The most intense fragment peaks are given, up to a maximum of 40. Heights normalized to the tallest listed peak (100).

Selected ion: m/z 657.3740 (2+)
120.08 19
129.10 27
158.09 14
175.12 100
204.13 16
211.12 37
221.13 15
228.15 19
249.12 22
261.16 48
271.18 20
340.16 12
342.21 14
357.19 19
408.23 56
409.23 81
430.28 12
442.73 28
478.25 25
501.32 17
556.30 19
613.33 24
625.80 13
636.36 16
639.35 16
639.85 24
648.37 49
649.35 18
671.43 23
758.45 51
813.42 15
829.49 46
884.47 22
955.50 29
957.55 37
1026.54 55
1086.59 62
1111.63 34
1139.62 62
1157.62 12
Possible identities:
1) AREQASGLAAALR, probability 99%
Theoretical neutral mass: 1312.7211 Da
Precursor error: +9.4 ppm
Matched intensity: 67%
Protein: uroporphyrinogen-III C-methyltransferase (DVU_0734, Q72E45)
Protein positions: 259-271
Protein's organism: Nitratidesulfovibrio vulgaris
Measured neutral mass: 1312.733 Da
Fragment matches: y1-NH3 (158.09), y1 (175.12), b2-NH3 (211.12), b2 (228.15), y2-NH3 (271.18), b3-NH3 (340.16), y3-NH3 (342.21), b3 (357.19), y4 (430.28), b9^2 (442.73), b10^2 (478.25), y5 (501.32), y12-NH3^2 (613.33), p-H2O^2 (648.37), y7 (671.43), y8 (758.45), b8 (813.42), y9 (829.49), b9 (884.47), b10 (955.50), y10 (957.55), b11 (1026.54), y11 (1086.59), a12 (1111.63), b12 (1139.62)

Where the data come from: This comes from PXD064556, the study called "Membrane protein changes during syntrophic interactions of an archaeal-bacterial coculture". Species listed for the study: Nitratidesulfovibrio vulgaris str. Hildenborough and Methanococcus maripaludis S2. Recorded for this sample: material: whole cells; medium: CCMA medium, anaerobic, 37 °C; time: stationary phase. Digest: trypsin. Tandem mass spectra were obtained on Orbitrap Exploris 480 by means of HCD fragmentation.